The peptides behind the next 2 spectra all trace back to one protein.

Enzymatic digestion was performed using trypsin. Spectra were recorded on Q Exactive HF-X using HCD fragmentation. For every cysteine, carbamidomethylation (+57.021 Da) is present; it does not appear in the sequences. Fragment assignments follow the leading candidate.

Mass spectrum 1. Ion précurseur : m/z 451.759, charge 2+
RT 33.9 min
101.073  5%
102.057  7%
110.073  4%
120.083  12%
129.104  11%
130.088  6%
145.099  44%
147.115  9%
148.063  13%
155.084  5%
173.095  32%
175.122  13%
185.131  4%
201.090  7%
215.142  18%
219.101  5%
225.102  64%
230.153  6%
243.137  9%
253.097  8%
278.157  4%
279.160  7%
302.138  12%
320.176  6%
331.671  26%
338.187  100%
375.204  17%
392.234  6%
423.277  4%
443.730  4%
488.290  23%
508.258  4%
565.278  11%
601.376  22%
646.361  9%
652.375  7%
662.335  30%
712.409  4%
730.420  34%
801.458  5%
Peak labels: 102.057 imm E | 145.099 a2 | 155.084 b2-18 | 173.095 b2 | 175.122 y1 | 302.138 b3 | 375.204 y3 | 488.290 y4 | 601.376 y5 | 712.409 y6-18 | 730.420 y6 | 801.458 y7
Peptide matches:
- TAELIAER (prob. 99%)

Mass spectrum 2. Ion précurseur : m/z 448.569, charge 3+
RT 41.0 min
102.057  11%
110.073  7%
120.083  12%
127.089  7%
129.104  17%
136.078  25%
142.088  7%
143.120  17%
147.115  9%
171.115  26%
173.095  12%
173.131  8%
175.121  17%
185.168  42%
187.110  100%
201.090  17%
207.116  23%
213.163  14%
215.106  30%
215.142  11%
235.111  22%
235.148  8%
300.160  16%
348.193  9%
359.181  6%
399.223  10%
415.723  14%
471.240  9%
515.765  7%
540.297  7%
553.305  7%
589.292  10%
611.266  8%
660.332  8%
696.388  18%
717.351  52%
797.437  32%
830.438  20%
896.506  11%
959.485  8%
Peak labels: 102.057 imm E | 110.073 imm H | 136.078 imm Y | 143.120 internal-VA-28 | 171.115 internal-VA | 173.095 internal-AE-28 | 175.121 y1 | 187.110 a2 | 201.090 internal-AE | 215.106 b2 | 300.160 internal-VAE | 359.181 y6^2 | 415.723 y7^2 | 471.240 y8-18^2 | 515.765 y9^2 | 589.292 y4 | 660.332 y5 | 717.351 y6 | 830.438 y7 | 959.485 y8
Peptide matches:
- DVVAEIGANYHR (prob. 99%)
Likely co-fragmented peptide: LVAYVTGVEHVR (3+, m/z 448.26): 213.163 b2 | 540.297 y4 | 696.388 y6 | 797.437 y7 | 896.506 y8

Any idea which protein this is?
Coproporphyrin III ferrochelatase (hemH, A0A2X0R689, Brochothrix thermosphacta).

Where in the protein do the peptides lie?
TAELIAER (202-209), DVVAEIGANYHR (273-284).

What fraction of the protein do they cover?
20 of 310 residues, which is 6%.